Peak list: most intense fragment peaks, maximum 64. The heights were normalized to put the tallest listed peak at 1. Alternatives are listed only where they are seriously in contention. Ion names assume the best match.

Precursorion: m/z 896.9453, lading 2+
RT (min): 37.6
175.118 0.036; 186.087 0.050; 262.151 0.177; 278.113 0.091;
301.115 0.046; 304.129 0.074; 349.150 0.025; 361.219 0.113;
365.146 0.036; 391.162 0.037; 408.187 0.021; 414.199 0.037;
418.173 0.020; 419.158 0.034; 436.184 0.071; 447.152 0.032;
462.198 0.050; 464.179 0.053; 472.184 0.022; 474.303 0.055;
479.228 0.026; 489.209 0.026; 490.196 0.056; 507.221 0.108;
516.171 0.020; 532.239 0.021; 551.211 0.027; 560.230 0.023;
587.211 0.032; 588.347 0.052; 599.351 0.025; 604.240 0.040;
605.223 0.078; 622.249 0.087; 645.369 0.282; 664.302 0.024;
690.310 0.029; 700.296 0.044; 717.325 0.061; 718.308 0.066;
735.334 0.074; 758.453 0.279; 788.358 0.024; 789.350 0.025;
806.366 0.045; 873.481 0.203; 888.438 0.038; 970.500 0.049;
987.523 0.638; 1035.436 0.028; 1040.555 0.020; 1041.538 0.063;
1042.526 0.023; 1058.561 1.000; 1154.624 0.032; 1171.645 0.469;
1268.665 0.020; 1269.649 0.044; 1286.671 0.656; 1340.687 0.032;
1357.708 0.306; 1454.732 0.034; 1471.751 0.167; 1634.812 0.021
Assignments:
175.118: y1
186.087: internal NA
262.151: y2
278.113: internal YN
301.115: internal NAD
304.129: b3-H2O
349.150: internal YNA
361.219: y3
365.146: internal SYN
408.187: a4
414.199: internal NADL
418.173: b4-H2O
419.158: b4-NH3
436.184: b4
464.179: internal YNAD
474.303: y4
479.228: a5
489.209: b5-H2O
490.196: b5-NH3
507.221: b5
588.347: y5
604.240: b6-H2O
605.223: b6-NH3
622.249: b6
645.369: y6
717.325: b7-H2O
718.308: b7-NH3
735.334: b7
758.453: y7
788.358: b8-H2O
789.350: b8-NH3
806.366: b8
873.481: y8
888.438: parent-NH3^2
970.500: y9-NH3
987.523: y9
1035.436: b10
1040.555: y10-H2O
1041.538: y10-NH3
1058.561: y10
1154.624: y11-NH3
1171.645: y11
1268.665: y12-H2O
1269.649: y12-NH3
1286.671: y12
1340.687: y13-NH3
1357.708: y13
1454.732: y14-NH3
1471.751: y14
1634.812: y15
Sequence: ASYNADLANDLGNLVSR (high)
Modified residues: none
Chemical formula: C75H121N23O28
Calculated mass: 1791.8751 Da
Share of listed intensity explained: 94%
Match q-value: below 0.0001
Precursor neutral mass: 1791.876 Da
Order not shown by the fragments: A1-S2

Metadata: This one is from Ferrimicrobium acidiphilum DSM 19497. The study asks which respiratory proteins let the acidophilic actinobacterium Ferrimicrobium acidiphilum oxidise extracellular ferrous iron, combining in situ absorbance kinetics on intact cells with genomic and proteomic analysis. For the proteome, a single cell pellet was digested and fractionated offline into 12 fractions, each analysed by LC-MS/MS. Sample conditions: strain: DSM 19497; material: cells. Peptides were generated by digestion with trypsin. Mass spectrometer: Orbitrap Fusion. Fragmentation method: HCD.